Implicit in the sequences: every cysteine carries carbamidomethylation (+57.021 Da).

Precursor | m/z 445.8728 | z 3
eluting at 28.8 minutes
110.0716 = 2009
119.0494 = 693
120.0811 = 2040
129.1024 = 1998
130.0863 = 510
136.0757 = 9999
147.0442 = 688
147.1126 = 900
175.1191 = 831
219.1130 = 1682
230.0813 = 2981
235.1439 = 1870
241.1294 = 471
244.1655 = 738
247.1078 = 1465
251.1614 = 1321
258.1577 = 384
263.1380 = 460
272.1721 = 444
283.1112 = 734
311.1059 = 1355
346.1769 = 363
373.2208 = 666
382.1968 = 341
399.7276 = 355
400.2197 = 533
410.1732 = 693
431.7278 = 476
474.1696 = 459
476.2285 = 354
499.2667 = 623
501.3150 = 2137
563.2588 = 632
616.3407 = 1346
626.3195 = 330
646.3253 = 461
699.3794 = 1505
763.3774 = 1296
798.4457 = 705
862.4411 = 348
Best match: YM(+15.99)YVM(+15.99)DTRPK, probability 99%
Elemental formula: C58H90N14O18S2
Error: -2.5 ppm
Backbone bonds with an ion: 7 of 9
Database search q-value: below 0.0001
Protein's organism: Homo sapiens
Neutral mass: 1334.597 Da
Residues whose order the peaks leave open: Y1-M2, T7-R8
What each peak is: 136.0757 (imm Y) | 501.3150 (y4) | 129.1024 (y1-H2O) | 235.1439 (internal YV-CO) | 699.3794 (y6-CH4SO) | 247.1078 (b2-CH4SO) | 311.1059 (b2) | 616.3407 (y5) | 251.1614 (y4²⁺) | 763.3774 (y6) | 147.1126 (y1) | 244.1655 (y2) | 283.1112 (a2) | 798.4457 (y7-CH4SO) | 410.1732 (b3-CH4SO) | 130.0863 (y1-NH3) | 431.7278 (y7²⁺) | 263.1380 (internal YV) | 474.1696 (b3) | 258.1577 (internal TR) | 399.7276 (y7-CH4SO²⁺) | 862.4411 (y7) | 382.1968 (y6²⁺)
Apparently also in the isolation window: KSPSPEFSGM(+15.99)PR [z=3] - 175.1191 (y1) | 272.1721 (y2) | 400.2197 (b4) | 476.2285 (y4) | 563.2588 (y5) | 626.3195 (b6)

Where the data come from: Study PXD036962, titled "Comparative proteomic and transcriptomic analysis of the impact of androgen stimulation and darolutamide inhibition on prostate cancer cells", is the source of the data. The biological material was derived from Homo sapiens. Recorded for this sample: strain: VCaP; material: prostate cancer cell line. Proteins were digested with trypsin. Mass spectrometer Q Exactive Plus, fragmentation HCD.